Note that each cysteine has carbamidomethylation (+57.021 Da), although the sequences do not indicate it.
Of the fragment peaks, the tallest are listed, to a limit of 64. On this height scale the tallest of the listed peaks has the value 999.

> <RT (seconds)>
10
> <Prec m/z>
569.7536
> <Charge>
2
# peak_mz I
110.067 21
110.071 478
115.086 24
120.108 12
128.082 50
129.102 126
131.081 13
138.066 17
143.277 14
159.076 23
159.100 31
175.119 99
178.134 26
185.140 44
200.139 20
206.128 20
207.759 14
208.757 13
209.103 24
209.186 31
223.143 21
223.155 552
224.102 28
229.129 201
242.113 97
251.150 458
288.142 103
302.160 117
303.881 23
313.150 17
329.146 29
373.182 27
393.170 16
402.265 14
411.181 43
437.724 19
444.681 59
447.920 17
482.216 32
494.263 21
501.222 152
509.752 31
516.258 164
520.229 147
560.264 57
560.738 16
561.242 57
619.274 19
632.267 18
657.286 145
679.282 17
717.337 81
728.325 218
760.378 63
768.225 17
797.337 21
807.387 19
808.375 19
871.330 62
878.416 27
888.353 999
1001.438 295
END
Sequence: HLCAHGQCR
Match probability: 99%
Modifications: only the fixed ones; Elemental formula: C44H71N19O13S2; Monoisotopic mass: 1137.4920 Da; Mass error: +0.6 ppm; Share of listed intensity explained: 69%; Bonds covered: 6 of 8; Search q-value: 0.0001; Organism: Homo sapiens; Observed mass: 1137.493 Da
Peak annotations:
| m/z | ion |
|---|---|
| 110.071 | Imm-H |
| 175.119 | y1 |
| 209.103 | int(AH) |
| 223.155 | a2 |
| 251.150 | b2 |
| 329.146 | y5++ |
| 393.170 | b3-H2O |
| 411.181 | b3 |
| 444.681 | y7++ |
| 482.216 | b4 |
| 501.222 | y8++ |
| 520.229 | y4 |
| 561.242 | parent-NH3++ |
| 619.274 | b5 |
| 657.286 | y5 |
| 728.325 | y6 |
| 871.330 | y7-NH3 |
| 888.353 | y7 |
| 1001.438 | y8 |

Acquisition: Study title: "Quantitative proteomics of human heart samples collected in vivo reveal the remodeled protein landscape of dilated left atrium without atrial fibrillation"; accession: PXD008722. The sample analysed here came from Homo sapiens. Experimental condition: material: right atrium biopsy; clinical group: mitral valve regurgitation; fraction: 4. For digestion, trypsin was used. Fragmentation by HCD; spectra measured on Q Exactive.